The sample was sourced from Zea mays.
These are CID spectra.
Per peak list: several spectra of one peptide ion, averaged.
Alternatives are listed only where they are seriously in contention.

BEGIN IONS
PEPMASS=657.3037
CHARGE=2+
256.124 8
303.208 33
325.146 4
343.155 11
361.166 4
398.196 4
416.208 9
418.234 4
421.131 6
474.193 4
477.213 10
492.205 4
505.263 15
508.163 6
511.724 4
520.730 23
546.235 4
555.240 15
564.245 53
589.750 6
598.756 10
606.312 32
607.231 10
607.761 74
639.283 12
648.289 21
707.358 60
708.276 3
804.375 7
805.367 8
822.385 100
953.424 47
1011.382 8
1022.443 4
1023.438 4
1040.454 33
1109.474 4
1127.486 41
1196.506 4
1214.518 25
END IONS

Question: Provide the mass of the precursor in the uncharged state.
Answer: 1312.593 Da; that is (m/z − 1.00728) times 2.

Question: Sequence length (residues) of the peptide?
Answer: Length: 12 residues.

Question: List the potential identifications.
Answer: VSSSMDTTSDKR
Confidence: 99%
Could also be: none close

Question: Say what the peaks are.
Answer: 256.124: b3-H2O | 303.208: y2 | 343.155: b4-H2O | 361.166: b4 | 418.234: y3 | 421.131: int. SSMD | 474.193: b5-H2O | 477.213: y8(2+) | 492.205: b5 | 505.263: y4 | 511.724: y9-H2O(2+) | 520.730: y9(2+) | 555.240: y10-H2O(2+) | 564.245: y10(2+) | 598.756: y11-H2O(2+) | 606.312: y5 | 607.231: b6 | 607.761: y11(2+) | 648.289: precursor-H2O(2+) | 707.358: y6 | 708.276: b7 | 804.375: y7-H2O | 822.385: y7 | 953.424: y8 | 1011.382: b10 | 1022.443: y9-H2O | 1023.438: y9-NH3 | 1040.454: y9 | 1109.474: y10-H2O | 1127.486: y10 | 1196.506: y11-H2O | 1214.518: y11

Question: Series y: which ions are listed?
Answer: y2, y3, y4, y5, y6, y7, y8, y9, y10 and y11.